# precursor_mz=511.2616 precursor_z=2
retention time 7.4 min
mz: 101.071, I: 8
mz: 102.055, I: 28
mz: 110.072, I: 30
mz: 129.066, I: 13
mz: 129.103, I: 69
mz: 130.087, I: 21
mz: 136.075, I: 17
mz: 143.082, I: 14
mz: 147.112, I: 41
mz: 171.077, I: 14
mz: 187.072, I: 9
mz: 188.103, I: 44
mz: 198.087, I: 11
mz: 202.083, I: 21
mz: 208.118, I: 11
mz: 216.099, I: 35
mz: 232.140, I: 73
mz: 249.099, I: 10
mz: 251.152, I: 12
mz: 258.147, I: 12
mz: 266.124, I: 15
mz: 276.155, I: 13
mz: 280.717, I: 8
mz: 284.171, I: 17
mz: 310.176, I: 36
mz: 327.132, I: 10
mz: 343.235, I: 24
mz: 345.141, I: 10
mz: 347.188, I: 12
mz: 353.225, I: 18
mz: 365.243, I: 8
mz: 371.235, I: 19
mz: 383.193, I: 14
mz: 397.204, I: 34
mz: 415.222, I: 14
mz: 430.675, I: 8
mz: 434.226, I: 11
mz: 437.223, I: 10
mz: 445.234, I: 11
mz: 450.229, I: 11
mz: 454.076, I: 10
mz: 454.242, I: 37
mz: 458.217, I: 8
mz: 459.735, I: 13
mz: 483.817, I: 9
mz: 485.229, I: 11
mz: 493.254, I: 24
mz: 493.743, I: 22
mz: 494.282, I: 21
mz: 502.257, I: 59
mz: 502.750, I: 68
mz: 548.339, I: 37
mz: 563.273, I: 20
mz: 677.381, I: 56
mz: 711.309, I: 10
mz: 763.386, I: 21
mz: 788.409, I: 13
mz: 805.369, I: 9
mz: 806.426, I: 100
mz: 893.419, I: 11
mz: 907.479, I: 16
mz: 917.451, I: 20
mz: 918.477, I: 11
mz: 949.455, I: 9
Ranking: {"NTEETTAKK": "99%"}
Modified residues: none
Chemical formula: C41H72N12O18
Share of listed intensity explained: 47%
Bonds covered: 5 of 8
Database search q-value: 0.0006
From protein: cytochrome-c oxidase (Celly_2050, F0RE97)
Residues: 724-732
Protein's organism: Cellulophaga lytica
Peaks accounted for:
mz: 101.071, I: 8, ann: ?
mz: 102.055, I: 28, ann: E immonium
mz: 110.072, I: 30, ann: ?
mz: 129.066, I: 13, ann: ?
mz: 129.103, I: 69, ann: y1-H2O
mz: 130.087, I: 21, ann: y1-NH3
mz: 136.075, I: 17, ann: ?
mz: 143.082, I: 14, ann: ?
mz: 147.112, I: 41, ann: y1
mz: 171.077, I: 14, ann: ?
mz: 187.072, I: 9, ann: ?
mz: 188.103, I: 44, ann: a2
mz: 198.087, I: 11, ann: b2-H2O
mz: 202.083, I: 21, ann: ?
mz: 208.118, I: 11, ann: ?
mz: 216.099, I: 35, ann: b2
mz: 232.140, I: 73, ann: ?
mz: 249.099, I: 10, ann: ?
mz: 251.152, I: 12, ann: ?
mz: 258.147, I: 12, ann: ?
mz: 266.124, I: 15, ann: ?
mz: 276.155, I: 13, ann: ?
mz: 280.717, I: 8, ann: ?
mz: 284.171, I: 17, ann: ?
mz: 310.176, I: 36, ann: ?
mz: 327.132, I: 10, ann: b3-H2O
mz: 343.235, I: 24, ann: ?
mz: 345.141, I: 10, ann: b3
mz: 347.188, I: 12, ann: ?
mz: 353.225, I: 18, ann: ?
mz: 365.243, I: 8, ann: ?
mz: 371.235, I: 19, ann: ?
mz: 383.193, I: 14, ann: ?
mz: 397.204, I: 34, ann: ?
mz: 415.222, I: 14, ann: ?
mz: 430.675, I: 8, ann: ?
mz: 434.226, I: 11, ann: ?
mz: 437.223, I: 10, ann: ?
mz: 445.234, I: 11, ann: y8-H2O(2+)
mz: 450.229, I: 11, ann: ?
mz: 454.076, I: 10, ann: ?
mz: 454.242, I: 37, ann: y8(2+)
mz: 458.217, I: 8, ann: ?
mz: 459.735, I: 13, ann: ?
mz: 483.817, I: 9, ann: ?
mz: 485.229, I: 11, ann: ?
mz: 493.254, I: 24, ann: ?
mz: 493.743, I: 22, ann: ?
mz: 494.282, I: 21, ann: ?
mz: 502.257, I: 59, ann: precursor-H2O(2+)
mz: 502.750, I: 68, ann: precursor-NH3(2+)
mz: 548.339, I: 37, ann: y5
mz: 563.273, I: 20, ann: ?
mz: 677.381, I: 56, ann: y6
mz: 711.309, I: 10, ann: ?
mz: 763.386, I: 21, ann: ?
mz: 788.409, I: 13, ann: y7-H2O
mz: 805.369, I: 9, ann: ?
mz: 806.426, I: 100, ann: y7
mz: 893.419, I: 11, ann: ?
mz: 907.479, I: 16, ann: y8
mz: 917.451, I: 20, ann: ?
mz: 918.477, I: 11, ann: ?
mz: 949.455, I: 9, ann: ?

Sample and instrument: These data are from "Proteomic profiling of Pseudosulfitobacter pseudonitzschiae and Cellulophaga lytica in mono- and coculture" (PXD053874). Species in the dataset: Cellulophaga lytica and Pseudosulfitobacter pseudonitzschiae. Cells harvested from RMAR agar plates, lysed in SDS/DTT buffer by sonication, digested using protein aggregation capture on microparticles; nano-LC (nLC1000) Orbitrap Exploris 480 data-dependent MS/MS, label-free quantification with MaxQuant. Conditions of this sample: material: cells from agar colonies; medium: RMAR agar (1.2% agar). enzyme=trypsin. Setup: Orbitrap Exploris 480, HCD.